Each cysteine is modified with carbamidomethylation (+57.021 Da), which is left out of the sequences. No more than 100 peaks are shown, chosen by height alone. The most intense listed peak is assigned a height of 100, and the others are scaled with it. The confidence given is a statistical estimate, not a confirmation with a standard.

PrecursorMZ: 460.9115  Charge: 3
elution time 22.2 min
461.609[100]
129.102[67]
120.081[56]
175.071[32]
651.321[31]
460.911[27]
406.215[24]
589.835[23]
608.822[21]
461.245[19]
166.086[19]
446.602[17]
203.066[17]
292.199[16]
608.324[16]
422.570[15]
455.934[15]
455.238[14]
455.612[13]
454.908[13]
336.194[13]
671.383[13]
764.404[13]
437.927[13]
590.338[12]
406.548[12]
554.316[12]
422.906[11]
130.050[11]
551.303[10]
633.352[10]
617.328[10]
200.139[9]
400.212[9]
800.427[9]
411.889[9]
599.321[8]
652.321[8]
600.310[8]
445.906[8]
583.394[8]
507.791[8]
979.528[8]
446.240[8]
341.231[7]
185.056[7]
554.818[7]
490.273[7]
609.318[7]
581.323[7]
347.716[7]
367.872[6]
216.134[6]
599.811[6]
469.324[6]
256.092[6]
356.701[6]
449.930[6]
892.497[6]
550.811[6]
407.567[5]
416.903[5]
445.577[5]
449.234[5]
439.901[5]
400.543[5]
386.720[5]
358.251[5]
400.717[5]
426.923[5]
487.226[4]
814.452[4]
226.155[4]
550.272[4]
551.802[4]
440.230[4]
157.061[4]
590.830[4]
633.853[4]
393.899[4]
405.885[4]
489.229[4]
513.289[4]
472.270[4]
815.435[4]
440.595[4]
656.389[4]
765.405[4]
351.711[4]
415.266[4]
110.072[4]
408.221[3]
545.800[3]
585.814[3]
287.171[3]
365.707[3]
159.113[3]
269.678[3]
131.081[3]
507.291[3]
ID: DSAKSKLTRNNF
Estimated confidence: 0.99
Modified residues: none
Elemental formula: C58H97N19O20
Intensity explained: 48%
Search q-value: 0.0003
Organism: Homo sapiens
Measured neutral mass: 1379.713 Da
Order not fixed by the main ion series: R9-N10
Peak labels:
  120.081 immonium F
  166.086 y1
  175.071 a2
  185.056 b2-H2O
  200.139 internal AK
  203.066 b2
  216.134 internal KS
  256.092 b3-H2O
  287.171 internal SAK
  356.701 b7-H2O^2+
  365.707 b7^2+
  415.266 internal AKSK
  422.570 y11^3+
  422.906 y11^3+ isotope
  454.908 precursor-H2O^3+
  455.238 precursor-NH3^3+
  460.911 precursor^3+
  461.245 precursor^3+ isotope
  489.229 b5
  490.273 y8^2+
  545.800 y9-NH3^2+
  550.272 y4
  551.303 b10^2+
  551.802 b10^2+ isotope
  554.316 y9^2+
  554.818 y9^2+ isotope
  581.323 y10-NH3^2+
  589.835 y10^2+
  590.338 y10^2+ isotope
  599.811 b11-NH3^2+
  600.310 b11-NH3^2+ isotope
  608.324 b11^2+
  608.822 b11^2+ isotope
  609.318 b11^2+ 2nd isotope
  617.328 b6
  633.352 y11^2+
  633.853 y11^2+ isotope
  651.321 y5
  652.321 y5 isotope
  764.404 y6
  765.405 y6 isotope
  892.497 y7
  979.528 y8

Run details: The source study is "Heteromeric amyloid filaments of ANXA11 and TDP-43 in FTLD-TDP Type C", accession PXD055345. The sample analysed here came from Homo sapiens. Experimental condition: material: prefrontal cortex, sarkosyl-insoluble filament extract; clinical group: FTLD-TDP type C; extract: sarkosyl-insoluble, chymotrypsin digest; fraction: 3. Cleavage enzyme: chymotrypsin. Recorded with HCD fragmentation (instrument: Q Exactive Plus).